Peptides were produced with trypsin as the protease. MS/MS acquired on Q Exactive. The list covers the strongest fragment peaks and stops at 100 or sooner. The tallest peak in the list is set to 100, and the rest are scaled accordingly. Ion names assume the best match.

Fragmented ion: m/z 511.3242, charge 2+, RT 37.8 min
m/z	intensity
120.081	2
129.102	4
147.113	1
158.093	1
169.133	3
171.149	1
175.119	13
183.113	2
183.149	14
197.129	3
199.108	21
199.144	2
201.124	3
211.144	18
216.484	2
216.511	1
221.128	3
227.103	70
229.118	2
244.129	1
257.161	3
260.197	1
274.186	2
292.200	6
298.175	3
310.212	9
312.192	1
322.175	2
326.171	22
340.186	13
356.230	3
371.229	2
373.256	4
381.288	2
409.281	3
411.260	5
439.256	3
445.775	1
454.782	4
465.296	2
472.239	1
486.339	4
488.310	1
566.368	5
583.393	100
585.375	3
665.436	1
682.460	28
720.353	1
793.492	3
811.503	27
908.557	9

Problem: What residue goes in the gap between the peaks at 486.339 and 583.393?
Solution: The match is proline (P): gap 97.054, residue mass 97.053.

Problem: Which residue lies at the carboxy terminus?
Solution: Arginine, i.e. R.

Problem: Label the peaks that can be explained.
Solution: y1-NH3 = 158.093, internal-VP-CO = 169.133, internal-VV-CO = 171.149, y1 = 175.119, a2 = 183.149, internal-VP = 197.129, internal-PE-CO = 199.108, internal-VV = 199.144, internal-EV-CO = 201.124, b2 = 211.144, internal-PE = 227.103, internal-EV = 229.118, y2-NH3 = 257.161, y2 = 274.186, y5++ = 292.200, internal-VPI = 310.212, a3 = 312.192, b3-H2O = 322.175, internal-PEV = 326.171, b3 = 340.186, y3-NH3 = 356.230, y3 = 373.256, internal-VPIV = 409.281, a4 = 411.260, b4 = 439.256, y8-H2O++ = 445.775, y8++ = 454.782, y4 = 486.339, y5-NH3 = 566.368, y5 = 583.393, y6-NH3 = 665.436, y6 = 682.460, y7-H2O = 793.492, y7 = 811.503, y8 = 908.557

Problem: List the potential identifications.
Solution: LPEVPIVVR, 99%

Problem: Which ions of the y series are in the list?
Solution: y1, y2, y3, y4, y5, y6, y7 and y8.